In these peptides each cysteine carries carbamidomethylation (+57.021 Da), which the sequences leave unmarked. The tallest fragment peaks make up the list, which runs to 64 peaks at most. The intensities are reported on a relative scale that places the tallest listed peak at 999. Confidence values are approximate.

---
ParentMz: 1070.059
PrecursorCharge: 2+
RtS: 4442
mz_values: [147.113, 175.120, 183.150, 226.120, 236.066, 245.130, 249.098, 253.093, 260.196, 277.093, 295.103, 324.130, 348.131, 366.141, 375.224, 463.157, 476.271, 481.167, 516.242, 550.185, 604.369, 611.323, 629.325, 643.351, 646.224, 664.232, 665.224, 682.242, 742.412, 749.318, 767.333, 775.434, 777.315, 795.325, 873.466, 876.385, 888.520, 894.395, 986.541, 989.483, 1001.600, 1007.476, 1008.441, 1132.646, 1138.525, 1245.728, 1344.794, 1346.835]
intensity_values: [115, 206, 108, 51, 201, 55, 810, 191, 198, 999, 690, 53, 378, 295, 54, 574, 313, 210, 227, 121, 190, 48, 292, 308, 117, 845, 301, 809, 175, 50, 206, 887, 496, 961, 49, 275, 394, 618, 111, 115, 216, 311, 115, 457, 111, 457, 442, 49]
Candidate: (ac)-DHADSNIVIMLIGNKTDLK (confidence 0.90)
Elemental formula: C92H155N25O31S | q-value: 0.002 | Neutral mass: 2138.103 Da
Identified fragments:
147.113  y1
245.130  internal-IM
260.196  y2
277.093  b2-H2O
295.103  b2
324.130  internal-HAD
348.131  b3-H2O
366.141  b3
375.224  y3
463.157  b4-H2O
476.271  y4
481.167  b4
550.185  b5-H2O
604.369  y5
664.232  b6-H2O
665.224  b6-NH3
682.242  b6
767.333  a7
775.434  y7
777.315  b7-H2O
795.325  b7
876.385  b8-H2O
888.520  y8
894.395  b8
989.483  b9-H2O
1001.600  y9
1007.476  b9
1132.646  y10
1138.525  b10
1245.728  y11
1344.794  y12

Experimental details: Species sampled: Arabidopsis thaliana. Sample details: strain: Col-0; material: roots; treatment: naphthyl acetic acid; dose: 5 µM; time: 3 days after treatment (17 days growth); medium: 0.3x Murashige and Skoog, 1% sucrose, liquid; extract: anti-GFP co-immunoprecipitation of crosslinked microsomes. Peptides were generated by digestion with trypsin. Mass spectrometer: Q Exactive.